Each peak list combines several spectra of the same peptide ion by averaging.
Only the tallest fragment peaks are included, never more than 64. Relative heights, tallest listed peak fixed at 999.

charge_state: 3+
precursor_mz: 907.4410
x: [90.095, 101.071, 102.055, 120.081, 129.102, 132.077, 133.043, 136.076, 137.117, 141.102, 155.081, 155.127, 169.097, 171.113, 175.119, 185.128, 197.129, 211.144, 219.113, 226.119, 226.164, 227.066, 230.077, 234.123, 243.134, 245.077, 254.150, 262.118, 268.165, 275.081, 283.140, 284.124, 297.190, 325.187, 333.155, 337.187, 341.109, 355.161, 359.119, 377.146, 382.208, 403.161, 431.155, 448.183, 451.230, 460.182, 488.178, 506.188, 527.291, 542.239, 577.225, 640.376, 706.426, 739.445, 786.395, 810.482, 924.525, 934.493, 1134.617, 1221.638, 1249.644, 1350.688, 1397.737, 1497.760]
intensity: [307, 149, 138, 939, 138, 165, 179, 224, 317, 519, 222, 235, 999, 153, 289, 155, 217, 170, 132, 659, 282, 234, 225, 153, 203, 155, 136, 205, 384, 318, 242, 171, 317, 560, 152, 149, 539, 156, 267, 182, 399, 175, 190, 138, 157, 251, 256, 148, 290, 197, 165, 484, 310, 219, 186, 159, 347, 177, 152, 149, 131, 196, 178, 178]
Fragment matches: 120.081 [Imm-F], 341.109 [b(3)-H2O], 359.119 [b(3)], 488.178 [b(4)-H2O], 227.066 [b(2)-H2O], 786.395 [y(8)-NH3], 133.043 [Imm-C(cam)], 577.225 [b(5)], 245.077 [b(2)], 506.188 [b(4)], 102.055 [a(1)]
Peptide call: EN(deam)NFALPAVNC(cam)VGTDSINAVLETAAK(deam) (confidence 0.35); alternatively ENN(deam)FALPAVNC(cam)VGTDSINAVLETAAK(deam) (confidence 0.25)
These differ only in where the modification sits.

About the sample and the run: The material is from Escherichia coli. The method of fragmentation was HCD.